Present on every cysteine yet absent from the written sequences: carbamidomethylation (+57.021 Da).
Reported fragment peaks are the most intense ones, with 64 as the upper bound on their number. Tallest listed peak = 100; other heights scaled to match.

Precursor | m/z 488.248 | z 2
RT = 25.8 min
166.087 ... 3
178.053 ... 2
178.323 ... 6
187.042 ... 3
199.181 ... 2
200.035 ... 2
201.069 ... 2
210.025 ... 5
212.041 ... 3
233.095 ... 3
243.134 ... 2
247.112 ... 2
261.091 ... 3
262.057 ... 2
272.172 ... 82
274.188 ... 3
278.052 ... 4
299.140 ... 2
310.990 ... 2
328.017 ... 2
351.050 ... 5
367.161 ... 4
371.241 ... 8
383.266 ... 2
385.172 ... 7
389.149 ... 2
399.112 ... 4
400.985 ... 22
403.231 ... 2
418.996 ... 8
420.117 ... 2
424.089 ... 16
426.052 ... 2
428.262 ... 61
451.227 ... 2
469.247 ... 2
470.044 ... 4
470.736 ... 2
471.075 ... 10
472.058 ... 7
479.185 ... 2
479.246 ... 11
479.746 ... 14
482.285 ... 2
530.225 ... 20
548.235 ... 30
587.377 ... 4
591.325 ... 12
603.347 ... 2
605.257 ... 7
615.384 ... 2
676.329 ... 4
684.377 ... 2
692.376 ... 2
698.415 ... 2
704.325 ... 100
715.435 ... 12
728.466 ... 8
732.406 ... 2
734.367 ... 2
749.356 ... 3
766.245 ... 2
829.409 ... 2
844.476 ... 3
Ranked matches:
* (pyro)-QATTYGVPR: very high, 99%
Modifications: cyclisation to pyroglutamate on the N-terminus
Formula: C43H66N12O14
Intensity explained: 63%
Backbone bonds with an ion: 5 of 8
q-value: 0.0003
Order not shown by the fragments: Q1-T3, P8-R9
Matched peaks:
y2	272.172
y3	371.241
y4	428.262
y5	591.325
y6	692.376
b4	385.172
b5	548.235
b6	605.257
b7	704.325
b4-H2O	367.161
b5-H2O	530.225
a7	676.329
precursor-H2O²⁺	479.246

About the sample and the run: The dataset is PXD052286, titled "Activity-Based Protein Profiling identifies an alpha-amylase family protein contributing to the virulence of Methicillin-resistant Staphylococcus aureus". The sample was prepared from Staphylococcus aureus. Activity-based protein profiling was used to find active retaining glycosidases in methicillin-resistant Staphylococcus aureus as possible drug targets. Live USA300 JE2 cells were labelled with a cocktail of three biotinylated glycosidase probes or with DMSO vehicle, in three biological replicates, and the probe-bound proteins were enriched on streptavidin and identified by LC-MS/MS. Candidate enzymes were then tested by CRISPRi silencing for growth, biofilm formation and virulence. The sample: strain: USA300 JE2; material: cells; medium: tryptic soy agar with 100 mM MgCl2; time: 24 h growth; extract: streptavidin enrichment of probe-labelled proteins. Cleaved with trypsin. Fragment spectra were generated by CID and measured on LTQ Orbitrap.